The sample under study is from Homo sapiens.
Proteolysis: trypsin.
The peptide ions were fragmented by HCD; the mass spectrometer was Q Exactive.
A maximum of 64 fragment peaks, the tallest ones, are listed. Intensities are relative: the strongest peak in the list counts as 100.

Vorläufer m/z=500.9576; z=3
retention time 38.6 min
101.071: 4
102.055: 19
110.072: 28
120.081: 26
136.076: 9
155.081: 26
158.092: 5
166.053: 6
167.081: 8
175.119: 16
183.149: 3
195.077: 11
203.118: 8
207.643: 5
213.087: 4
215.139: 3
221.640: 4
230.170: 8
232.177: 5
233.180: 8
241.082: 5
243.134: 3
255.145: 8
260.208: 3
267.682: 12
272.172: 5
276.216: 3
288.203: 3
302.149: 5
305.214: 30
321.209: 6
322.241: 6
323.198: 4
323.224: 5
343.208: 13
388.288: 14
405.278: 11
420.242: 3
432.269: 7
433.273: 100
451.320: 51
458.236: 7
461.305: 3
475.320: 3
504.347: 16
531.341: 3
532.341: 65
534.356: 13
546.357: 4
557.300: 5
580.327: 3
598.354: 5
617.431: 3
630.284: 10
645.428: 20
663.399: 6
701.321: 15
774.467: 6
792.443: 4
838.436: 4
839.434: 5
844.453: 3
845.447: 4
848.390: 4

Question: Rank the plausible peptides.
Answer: [TMTpro]-QVLEEM[Oxidation]K[TMTpro] (99%)

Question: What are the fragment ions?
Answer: immonium Q (101.071); immonium E (102.055); cleaved tag (305.214); a1+ (405.278); b1+ (433.273); y1+ (451.320); a2+ (504.347); b2+ (532.341); y2-CH4SO+ (534.356); y2+ (598.354); a3+ (617.431); b3+ (645.428); y3-CH4SO+ (663.399); b4+ (774.467); y4-CH4SO+ (792.443); y4-H2O+ (838.436)

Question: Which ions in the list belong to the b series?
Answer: b1, b2, b3 and b4.

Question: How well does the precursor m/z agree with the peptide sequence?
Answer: The calculated m/z comes out at 500.9578, for an error of -0.3 ppm.